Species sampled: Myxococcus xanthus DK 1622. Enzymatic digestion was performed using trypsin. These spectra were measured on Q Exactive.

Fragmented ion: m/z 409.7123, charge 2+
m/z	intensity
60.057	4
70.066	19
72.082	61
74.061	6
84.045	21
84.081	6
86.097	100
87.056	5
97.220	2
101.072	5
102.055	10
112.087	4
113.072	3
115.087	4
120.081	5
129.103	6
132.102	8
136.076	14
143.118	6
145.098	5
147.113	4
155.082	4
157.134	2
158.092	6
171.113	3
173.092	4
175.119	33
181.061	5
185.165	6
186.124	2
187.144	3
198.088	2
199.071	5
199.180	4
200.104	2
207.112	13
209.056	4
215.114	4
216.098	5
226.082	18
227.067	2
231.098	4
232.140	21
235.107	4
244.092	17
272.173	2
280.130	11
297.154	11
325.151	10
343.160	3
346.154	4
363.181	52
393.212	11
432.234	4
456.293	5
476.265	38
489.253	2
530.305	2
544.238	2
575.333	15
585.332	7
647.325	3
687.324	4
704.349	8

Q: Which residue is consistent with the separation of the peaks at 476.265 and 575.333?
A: Here the gap is 99.068, a match for valine (V) with its residue mass of 99.068.

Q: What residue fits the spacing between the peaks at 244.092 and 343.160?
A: Difference 99.068, in line with valine (V) (residue mass 99.068).

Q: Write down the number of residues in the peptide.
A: Peptide length = 7 residues.

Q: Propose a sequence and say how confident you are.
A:
#1 ENVIMGR - 99%

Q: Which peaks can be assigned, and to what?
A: y1 (175.12), y2 (232.14), y3 (363.18), y4 (476.27), y5 (575.33), b2 (244.09), b3 (343.16), y1-NH3 (158.09), y2-NH3 (215.11), y3-NH3 (346.15), b2-H2O (226.08), b2-NH3 (227.07), b3-H2O (325.15), a1 (102.06), a2 (216.10), V immonium (72.08), E-H2O immonium (84.05), L/I immonium (86.10), N immonium (87.06), R-NH3 immonium (112.09)

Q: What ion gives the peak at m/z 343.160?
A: m/z 343.160 represents b3, namely the first 3 residues (ENV), charge 1+.

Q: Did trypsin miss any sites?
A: Count: 0.